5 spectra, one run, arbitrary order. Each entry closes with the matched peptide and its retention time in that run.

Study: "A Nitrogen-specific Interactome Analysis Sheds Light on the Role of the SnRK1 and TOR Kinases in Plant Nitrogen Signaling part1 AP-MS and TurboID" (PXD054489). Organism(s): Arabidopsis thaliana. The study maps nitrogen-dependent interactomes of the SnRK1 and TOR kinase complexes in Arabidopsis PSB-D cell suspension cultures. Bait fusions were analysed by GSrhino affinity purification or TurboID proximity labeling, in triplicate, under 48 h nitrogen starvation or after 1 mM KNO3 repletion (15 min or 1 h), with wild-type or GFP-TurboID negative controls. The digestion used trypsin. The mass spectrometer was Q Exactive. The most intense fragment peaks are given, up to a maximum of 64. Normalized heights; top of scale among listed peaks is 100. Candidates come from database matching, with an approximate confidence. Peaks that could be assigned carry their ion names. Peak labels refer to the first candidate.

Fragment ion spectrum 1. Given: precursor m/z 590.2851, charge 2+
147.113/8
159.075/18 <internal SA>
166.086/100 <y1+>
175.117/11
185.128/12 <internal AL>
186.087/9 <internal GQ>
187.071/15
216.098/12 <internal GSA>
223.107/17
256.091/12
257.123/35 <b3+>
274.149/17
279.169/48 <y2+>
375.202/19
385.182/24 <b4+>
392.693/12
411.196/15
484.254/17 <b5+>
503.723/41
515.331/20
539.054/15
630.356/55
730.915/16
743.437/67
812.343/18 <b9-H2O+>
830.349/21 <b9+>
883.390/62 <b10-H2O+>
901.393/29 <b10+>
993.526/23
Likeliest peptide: AGQQVSDGSALF
ID confidence: secure
Alternatives: nothing close
Eluted at 36.2 min

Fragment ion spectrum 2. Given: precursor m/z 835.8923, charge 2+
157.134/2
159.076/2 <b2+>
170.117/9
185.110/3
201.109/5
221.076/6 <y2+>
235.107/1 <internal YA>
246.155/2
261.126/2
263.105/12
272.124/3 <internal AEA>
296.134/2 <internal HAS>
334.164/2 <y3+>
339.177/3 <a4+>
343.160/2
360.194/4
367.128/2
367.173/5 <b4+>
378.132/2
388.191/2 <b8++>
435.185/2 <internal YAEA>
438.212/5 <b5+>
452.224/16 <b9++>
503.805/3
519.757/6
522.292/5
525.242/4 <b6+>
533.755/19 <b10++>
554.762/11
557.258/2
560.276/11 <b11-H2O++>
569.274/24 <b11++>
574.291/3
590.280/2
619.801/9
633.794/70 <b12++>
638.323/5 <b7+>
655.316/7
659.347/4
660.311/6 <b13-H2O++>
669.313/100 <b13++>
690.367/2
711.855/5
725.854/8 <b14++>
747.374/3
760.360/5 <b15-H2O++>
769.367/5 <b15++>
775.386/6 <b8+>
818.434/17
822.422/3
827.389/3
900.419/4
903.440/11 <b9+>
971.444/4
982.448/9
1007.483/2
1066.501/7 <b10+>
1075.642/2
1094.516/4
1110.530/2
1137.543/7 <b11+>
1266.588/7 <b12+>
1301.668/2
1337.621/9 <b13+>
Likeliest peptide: SAAHASLHQYAEALSD
ID confidence: secure
Alternatives: nothing close
Eluted at 31.1 min

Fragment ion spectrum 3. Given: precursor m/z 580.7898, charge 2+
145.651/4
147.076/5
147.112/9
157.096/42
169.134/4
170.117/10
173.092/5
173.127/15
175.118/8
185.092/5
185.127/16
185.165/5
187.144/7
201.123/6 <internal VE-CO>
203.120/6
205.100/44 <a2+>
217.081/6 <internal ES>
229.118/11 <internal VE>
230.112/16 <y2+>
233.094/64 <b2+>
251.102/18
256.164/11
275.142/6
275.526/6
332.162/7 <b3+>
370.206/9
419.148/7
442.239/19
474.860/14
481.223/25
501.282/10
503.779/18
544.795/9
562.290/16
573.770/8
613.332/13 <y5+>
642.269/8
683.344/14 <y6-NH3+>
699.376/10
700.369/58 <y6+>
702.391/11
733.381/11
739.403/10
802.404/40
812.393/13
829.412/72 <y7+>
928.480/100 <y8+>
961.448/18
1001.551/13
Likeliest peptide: TMVESNLRPN
ID confidence: secure
Alternatives: nothing close
Eluted at 25.0 min

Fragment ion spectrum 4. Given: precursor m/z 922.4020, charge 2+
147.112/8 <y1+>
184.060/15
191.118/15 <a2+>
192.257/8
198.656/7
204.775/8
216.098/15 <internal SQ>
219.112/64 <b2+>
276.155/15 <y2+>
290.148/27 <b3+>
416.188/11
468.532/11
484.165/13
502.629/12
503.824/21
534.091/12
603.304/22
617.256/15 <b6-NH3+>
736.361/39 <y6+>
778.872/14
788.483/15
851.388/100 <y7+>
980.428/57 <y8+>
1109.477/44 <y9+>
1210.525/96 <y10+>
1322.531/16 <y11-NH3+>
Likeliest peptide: FAASQETEEN(deam)GFQQEK
ID confidence: secure
Alternatives: nothing close
Eluted at 24.7 min

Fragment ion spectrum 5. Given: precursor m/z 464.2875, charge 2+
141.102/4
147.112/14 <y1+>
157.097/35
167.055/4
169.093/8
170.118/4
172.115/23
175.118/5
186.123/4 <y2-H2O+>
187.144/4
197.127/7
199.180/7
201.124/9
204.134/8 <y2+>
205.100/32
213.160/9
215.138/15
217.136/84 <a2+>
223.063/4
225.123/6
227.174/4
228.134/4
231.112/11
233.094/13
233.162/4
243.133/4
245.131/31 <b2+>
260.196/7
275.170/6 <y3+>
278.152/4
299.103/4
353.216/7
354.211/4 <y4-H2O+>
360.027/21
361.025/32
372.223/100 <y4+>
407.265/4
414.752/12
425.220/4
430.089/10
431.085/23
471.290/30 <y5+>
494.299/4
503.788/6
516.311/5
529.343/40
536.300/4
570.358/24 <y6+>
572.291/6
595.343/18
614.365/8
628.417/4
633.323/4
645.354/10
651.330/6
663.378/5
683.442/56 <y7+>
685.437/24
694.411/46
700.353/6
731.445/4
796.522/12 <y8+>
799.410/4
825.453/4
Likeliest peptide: MLLVVPAGK
ID confidence: secure
Alternatives: nothing close
Eluted at 37.7 min